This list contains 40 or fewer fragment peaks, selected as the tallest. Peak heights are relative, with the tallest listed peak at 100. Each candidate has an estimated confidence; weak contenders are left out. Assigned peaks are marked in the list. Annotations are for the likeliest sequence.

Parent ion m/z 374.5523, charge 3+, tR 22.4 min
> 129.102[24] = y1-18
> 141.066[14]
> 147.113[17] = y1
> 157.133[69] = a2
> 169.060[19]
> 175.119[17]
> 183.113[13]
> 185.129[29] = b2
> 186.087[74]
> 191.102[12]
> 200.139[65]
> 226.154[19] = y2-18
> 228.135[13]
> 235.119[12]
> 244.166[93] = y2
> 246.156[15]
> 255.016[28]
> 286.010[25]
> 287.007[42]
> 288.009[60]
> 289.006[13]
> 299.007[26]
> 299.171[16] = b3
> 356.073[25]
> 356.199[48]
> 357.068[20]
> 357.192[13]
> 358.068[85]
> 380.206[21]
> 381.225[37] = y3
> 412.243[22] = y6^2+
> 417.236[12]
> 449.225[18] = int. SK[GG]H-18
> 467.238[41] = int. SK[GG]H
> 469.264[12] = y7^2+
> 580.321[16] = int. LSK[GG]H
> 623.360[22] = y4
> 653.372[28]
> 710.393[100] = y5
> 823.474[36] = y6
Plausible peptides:
  LANLSK[GG]HPK, 99%
Modified residues: a diglycine remnant of ubiquitin on K6
Theoretical neutral mass: 1120.6353 Da
Precursor mass error: -0.2 ppm
Matched intensity: 45%
Source protein: Creatine kinase M-type (Ckm, P07310)
Position in protein: 299-307
Protein's organism: Mus musculus
Order not shown by the fragments: L1-A2

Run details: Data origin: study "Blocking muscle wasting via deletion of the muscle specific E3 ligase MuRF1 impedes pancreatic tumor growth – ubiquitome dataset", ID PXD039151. Species sampled: Mus musculus. Sample conditions: material: tibialis anterior muscle (pooled); extract: diGly (K-ε-GG) ubiquitin remnant peptide enrichment. Peptides were produced with trypsin as the protease. The instrument in this experiment was Orbitrap Fusion Lumos; ions were fragmented by HCD.